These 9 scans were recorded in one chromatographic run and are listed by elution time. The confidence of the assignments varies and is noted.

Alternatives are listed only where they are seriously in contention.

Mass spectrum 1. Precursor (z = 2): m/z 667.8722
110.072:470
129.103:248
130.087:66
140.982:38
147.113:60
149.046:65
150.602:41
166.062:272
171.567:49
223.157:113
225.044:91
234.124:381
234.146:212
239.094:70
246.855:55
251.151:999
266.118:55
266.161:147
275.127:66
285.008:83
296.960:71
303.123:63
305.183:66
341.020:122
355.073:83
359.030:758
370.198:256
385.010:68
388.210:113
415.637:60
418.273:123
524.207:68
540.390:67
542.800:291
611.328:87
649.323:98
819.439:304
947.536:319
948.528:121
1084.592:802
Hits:
1. IHHKNWTLASK (confidence 0.99)
Precursor error: +3.3 ppm
Bond coverage: 7 of 10
Order taken from the database: N5-L8
Ion assignments: 251.151 -> b2; 1084.592 -> y9; 110.072 -> immonium H; 947.536 -> y8; 819.439 -> y7; 542.800 -> y9^2; 370.198 -> b3-H2O; 129.103 -> y1-H2O; 234.146 -> y2; 266.161 -> int HK; 223.157 -> a2; 388.210 -> b3; 611.328 -> y10^2; 305.183 -> y3; 130.087 -> y1-NH3; 275.127 -> int HH; 147.113 -> y1

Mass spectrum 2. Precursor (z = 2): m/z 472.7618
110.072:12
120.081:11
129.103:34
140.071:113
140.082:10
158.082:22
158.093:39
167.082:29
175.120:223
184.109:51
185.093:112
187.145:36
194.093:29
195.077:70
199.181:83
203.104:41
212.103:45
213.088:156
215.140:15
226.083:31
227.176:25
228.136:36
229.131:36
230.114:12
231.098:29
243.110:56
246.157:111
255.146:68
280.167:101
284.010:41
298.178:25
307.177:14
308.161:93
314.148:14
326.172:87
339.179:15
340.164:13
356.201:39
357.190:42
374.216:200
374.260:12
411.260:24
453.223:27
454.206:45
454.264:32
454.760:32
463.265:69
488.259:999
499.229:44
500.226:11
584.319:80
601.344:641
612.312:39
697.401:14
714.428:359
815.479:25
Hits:
1. Q[Deamidated]TLLNQAR (confidence 0.98)
Precursor error: +0.4 ppm
Bond coverage: 7 of 7
Order taken from the database: none
Ion assignments: 488.259 -> y4; 601.344 -> y5; 714.428 -> y6; 175.120 -> y1; 374.216 -> y3; 213.088 -> b2-H2O; 246.157 -> y2; 326.172 -> b3-H2O; 199.181 -> int LL-CO; 584.319 -> y5-NH3; 243.110 -> int NQ; 357.190 -> y3-NH3; 203.104 -> a2; 158.093 -> y1-NH3; 228.136 -> int LN; 229.131 -> y2-NH3; 187.145 -> int TL-CO; 231.098 -> b2; 227.176 -> int LL; 815.479 -> y7; 215.140 -> int TL; 314.148 -> int NQA; 697.401 -> y6-NH3

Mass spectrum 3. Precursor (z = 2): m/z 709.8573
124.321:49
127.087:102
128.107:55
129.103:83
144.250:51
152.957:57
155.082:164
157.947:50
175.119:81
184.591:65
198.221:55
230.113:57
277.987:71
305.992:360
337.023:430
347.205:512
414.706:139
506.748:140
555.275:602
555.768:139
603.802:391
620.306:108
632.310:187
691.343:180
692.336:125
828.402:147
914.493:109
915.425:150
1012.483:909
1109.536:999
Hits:
1. [Acetyl]-LGPPPSHASADATR (confidence 0.99)
Precursor error: +3.6 ppm
Bond coverage: 10 of 13
Order taken from the database: S9-D11, A12-T13
Ion assignments: 1109.536 -> y11; 1012.483 -> y10; 555.275 -> y11^2; 347.205 -> y3; 603.802 -> y12^2; 632.310 -> y13^2; 691.343 -> y7; 155.082 -> int GP; 915.425 -> y9; 828.402 -> y8; 506.748 -> y10^2; 414.706 -> y8^2; 620.306 -> y6; 127.087 -> int GP-CO; 175.119 -> y1; 128.107 -> a1

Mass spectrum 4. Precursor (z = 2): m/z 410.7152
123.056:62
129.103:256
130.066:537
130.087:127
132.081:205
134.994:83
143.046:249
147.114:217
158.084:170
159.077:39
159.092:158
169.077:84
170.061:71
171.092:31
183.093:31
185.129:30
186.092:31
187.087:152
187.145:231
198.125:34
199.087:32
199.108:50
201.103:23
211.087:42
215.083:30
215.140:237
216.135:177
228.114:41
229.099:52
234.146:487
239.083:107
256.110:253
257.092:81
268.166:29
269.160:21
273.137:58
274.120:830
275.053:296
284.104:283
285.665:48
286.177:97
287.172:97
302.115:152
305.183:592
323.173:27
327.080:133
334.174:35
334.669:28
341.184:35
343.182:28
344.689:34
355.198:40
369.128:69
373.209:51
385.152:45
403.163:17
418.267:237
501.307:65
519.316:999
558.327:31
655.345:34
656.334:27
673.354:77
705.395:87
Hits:
1. N[Deamidated]WTLASK (confidence 0.99)
Precursor error: +3.9 ppm
Bond coverage: 6 of 6
Order taken from the database: none
Ion assignments: 519.316 -> y5; 274.120 -> a2; 305.183 -> y3; 234.146 -> y2; 284.104 -> b2-H2O; 129.103 -> y1-H2O; 215.140 -> int TL; 418.267 -> y4; 187.145 -> int TL-CO; 147.114 -> y1; 216.135 -> y2-H2O; 159.092 -> immonium W; 302.115 -> b2; 130.087 -> y1-NH3; 286.177 -> int TLA; 287.172 -> y3-H2O; 705.395 -> y6; 501.307 -> y5-H2O; 373.209 -> int TLAS; 385.152 -> b3-H2O; 159.077 -> int AS; 344.689 -> y6-NH3^2; 185.129 -> int LA; 268.166 -> int TLA-H2O; 403.163 -> b3

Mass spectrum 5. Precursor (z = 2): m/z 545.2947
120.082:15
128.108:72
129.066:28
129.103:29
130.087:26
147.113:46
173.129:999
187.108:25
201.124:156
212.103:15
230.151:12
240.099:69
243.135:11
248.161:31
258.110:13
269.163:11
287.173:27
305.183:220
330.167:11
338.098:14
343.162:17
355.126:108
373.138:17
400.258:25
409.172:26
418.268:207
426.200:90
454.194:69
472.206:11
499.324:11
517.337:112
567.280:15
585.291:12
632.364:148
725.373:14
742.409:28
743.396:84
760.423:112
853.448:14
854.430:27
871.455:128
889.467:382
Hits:
1. SIQ[Deamidated]QDVLGTK (confidence 0.99)
Precursor error: +3.2 ppm
Bond coverage: 8 of 9
Order taken from the database: S1-I2
Ion assignments: 173.129 -> a2; 889.467 -> y8; 305.183 -> y3; 418.268 -> y4; 201.124 -> b2; 632.364 -> y6; 871.455 -> y8-H2O; 517.337 -> y5; 760.423 -> y7; 743.396 -> y7-NH3; 147.113 -> y1; 248.161 -> y2; 129.103 -> y1-H2O; 742.409 -> y7-H2O; 287.173 -> y3-H2O; 130.087 -> y1-NH3; 400.258 -> y4-H2O; 343.162 -> int QDV; 373.138 -> int Q[Deamidated]QD; 258.110 -> int Q[Deamidated]Q; 230.151 -> y2-H2O; 243.135 -> int IQ[Deamidated]; 499.324 -> y5-H2O; 330.167 -> b3; 472.206 -> int Q[Deamidated]QDV

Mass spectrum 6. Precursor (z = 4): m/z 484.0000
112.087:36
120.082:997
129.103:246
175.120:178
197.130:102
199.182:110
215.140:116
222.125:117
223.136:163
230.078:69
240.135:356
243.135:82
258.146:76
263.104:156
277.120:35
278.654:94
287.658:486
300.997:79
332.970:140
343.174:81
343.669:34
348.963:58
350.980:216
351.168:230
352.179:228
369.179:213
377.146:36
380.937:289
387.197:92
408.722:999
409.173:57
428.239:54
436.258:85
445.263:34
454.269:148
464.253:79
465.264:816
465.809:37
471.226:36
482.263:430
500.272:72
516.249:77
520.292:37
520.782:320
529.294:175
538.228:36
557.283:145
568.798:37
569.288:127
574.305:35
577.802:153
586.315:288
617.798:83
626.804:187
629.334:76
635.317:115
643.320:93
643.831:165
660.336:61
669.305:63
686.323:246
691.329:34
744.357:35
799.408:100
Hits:
1. EKEIFDNQLLEERNR (confidence 0.99)
Precursor error: +0.4 ppm
Bond coverage: 11 of 14
Order taken from the database: E1-K2, E3-I4, R13-N14
Ion assignments: 408.722 -> y6^2; 120.082 -> immonium F; 465.264 -> y7^2; 287.658 -> y4^2; 482.263 -> b4-H2O; 240.135 -> b2-H2O; 520.782 -> y8-NH3^2; 586.315 -> y9^2; 686.323 -> y5-NH3; 352.179 -> y5^2; 369.179 -> b3-H2O; 175.120 -> y1; 529.294 -> y8^2; 643.831 -> y10^2; 223.136 -> y3^2; 263.104 -> int FD; 577.802 -> y9-NH3^2; 557.283 -> y4-NH3; 215.140 -> int EI-CO; 635.317 -> y10-NH3^2; 799.408 -> y6-NH3; 278.654 -> y4-H2O^2; 243.135 -> int EI; 343.174 -> y5-H2O^2; 258.146 -> b2; 629.334 -> b5-H2O; 500.272 -> b4; 230.078 -> int DN; 428.239 -> y3-NH3; 520.292 -> y8-H2O^2; 112.087 -> immonium R-NH3; 377.146 -> int FDN; 574.305 -> y4; 744.357 -> b6-H2O; 445.263 -> y3; 343.669 -> y5-NH3^2

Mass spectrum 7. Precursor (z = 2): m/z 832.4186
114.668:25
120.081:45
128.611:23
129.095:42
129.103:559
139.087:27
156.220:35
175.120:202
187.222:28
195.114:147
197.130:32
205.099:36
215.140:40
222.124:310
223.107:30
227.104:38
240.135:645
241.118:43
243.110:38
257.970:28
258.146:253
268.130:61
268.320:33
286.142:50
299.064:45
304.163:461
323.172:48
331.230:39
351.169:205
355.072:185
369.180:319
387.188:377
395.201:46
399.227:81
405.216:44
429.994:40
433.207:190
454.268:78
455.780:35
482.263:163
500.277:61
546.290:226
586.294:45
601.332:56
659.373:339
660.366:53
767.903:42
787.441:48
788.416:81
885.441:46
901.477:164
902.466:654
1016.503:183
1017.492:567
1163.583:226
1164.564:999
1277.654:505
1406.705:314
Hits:
1. EKEIFDNQ[Deamidated]LLEER (confidence 0.65)
2. EKEIFDN[Deamidated]QLLEER (confidence 0.30)
The fragments leave the site open.
Ion assignments, assuming the first: 1164.564 -> y9; 902.466 -> y7; 240.135 -> b2-H2O; 1017.492 -> y8; 1277.654 -> y10; 304.163 -> y2; 387.188 -> b3; 659.373 -> y5; 369.180 -> b3-H2O; 1406.705 -> y11; 258.146 -> b2; 546.290 -> y4; 175.120 -> y1; 433.207 -> y3; 482.263 -> b4-H2O; 788.416 -> y6; 500.277 -> b4; 885.441 -> y7-NH3; 120.081 -> immonium F; 241.118 -> b2-NH3; 767.903 -> y12^2

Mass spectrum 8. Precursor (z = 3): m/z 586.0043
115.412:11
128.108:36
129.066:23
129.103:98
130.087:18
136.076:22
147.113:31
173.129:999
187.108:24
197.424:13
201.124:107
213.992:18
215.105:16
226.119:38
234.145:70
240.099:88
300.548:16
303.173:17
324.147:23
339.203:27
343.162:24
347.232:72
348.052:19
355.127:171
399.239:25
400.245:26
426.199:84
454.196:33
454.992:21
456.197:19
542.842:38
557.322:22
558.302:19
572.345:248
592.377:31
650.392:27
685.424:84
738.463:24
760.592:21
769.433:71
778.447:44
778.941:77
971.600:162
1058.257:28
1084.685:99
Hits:
1. SIQQ[Deamidated]DVLGTKLPQLSK (confidence 0.50)
2. SIQ[Deamidated]QDVLGTKLPQLSK (confidence 0.40)
3. SIQQDVLGTKLPQLSK isolated at M+1 (confidence 0.05)
Ion assignments, assuming the first: 173.129 -> a2; 572.345 -> y5; 971.600 -> y9; 201.124 -> b2; 1084.685 -> y10; 129.103 -> y1-H2O; 685.424 -> y6; 347.232 -> y3; 769.433 -> y14-H2O^2; 234.145 -> y2; 778.447 -> y14^2; 542.842 -> y10^2; 226.119 -> int PQ; 592.377 -> y11^2; 147.113 -> y1; 339.203 -> int LPQ; 187.108 -> int DV-CO; 130.087 -> y1-NH3; 215.105 -> int DV

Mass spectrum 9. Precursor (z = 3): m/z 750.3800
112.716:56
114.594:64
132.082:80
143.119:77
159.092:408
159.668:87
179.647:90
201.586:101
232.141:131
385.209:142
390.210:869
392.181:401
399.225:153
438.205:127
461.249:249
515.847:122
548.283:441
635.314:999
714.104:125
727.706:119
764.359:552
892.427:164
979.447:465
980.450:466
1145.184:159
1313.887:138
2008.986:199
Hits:
1. VALDVLSEGSIWSQESSAGTGR (confidence 0.90)
Precursor error: +9.3 ppm
Bond coverage: 9 of 21
Order taken from the database: V1-D4, V5-W12, G19-T20, G21-R22
Ion assignments: 635.314 -> y7; 390.210 -> y4; 764.359 -> y8; 980.450 -> y10 M+1; 979.447 -> y10; 548.283 -> y6; 159.092 -> immonium W; 461.249 -> y5; 892.427 -> y9; 399.225 -> b4; 232.141 -> y2; 438.205 -> y9-NH3^2; 143.119 -> a2

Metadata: organism=Homo sapiens. Peptides were generated by digestion with trypsin. Tandem mass spectra were obtained by HCD.